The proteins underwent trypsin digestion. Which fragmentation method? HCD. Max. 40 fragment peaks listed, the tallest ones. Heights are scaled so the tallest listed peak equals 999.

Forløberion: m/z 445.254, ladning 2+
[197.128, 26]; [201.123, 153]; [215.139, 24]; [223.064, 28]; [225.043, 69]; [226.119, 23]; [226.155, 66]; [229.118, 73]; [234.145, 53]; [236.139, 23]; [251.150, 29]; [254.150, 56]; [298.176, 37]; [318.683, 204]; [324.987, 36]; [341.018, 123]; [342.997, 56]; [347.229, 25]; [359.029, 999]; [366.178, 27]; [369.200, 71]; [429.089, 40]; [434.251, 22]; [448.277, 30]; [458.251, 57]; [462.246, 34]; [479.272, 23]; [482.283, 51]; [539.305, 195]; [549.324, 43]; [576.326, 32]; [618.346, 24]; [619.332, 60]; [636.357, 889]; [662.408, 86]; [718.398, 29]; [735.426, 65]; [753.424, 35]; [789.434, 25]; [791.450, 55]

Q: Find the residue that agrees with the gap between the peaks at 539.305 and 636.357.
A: The residue mass of proline (P) is 97.053, which matches the gap of 97.052.

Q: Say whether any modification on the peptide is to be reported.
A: Nope.

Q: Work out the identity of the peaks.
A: y3 +GHR (369.200), y4 +I (482.283), y5 +G (539.305), y6 +P (636.357), y6++ (318.683), y7 +V (735.426), b3 +GPV (254.150), y6-NH3 (619.332), y7-NH3 (718.398), b3-H2O (236.139), a3 (226.155), int(PV) (197.128), int(PGIGH) (462.246)

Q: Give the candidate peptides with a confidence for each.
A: {"GPVPGIGHR": "99%"}

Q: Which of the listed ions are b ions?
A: b3.

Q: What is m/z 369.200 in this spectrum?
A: The ion y3 accounts for m/z 369.200: the last 3 residues (GHR), charge 1+.

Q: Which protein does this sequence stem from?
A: Citrate lyase, subunit2 (CT1088, Q8KDG2), residues 486 to 494.

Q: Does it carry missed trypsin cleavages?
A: It has none.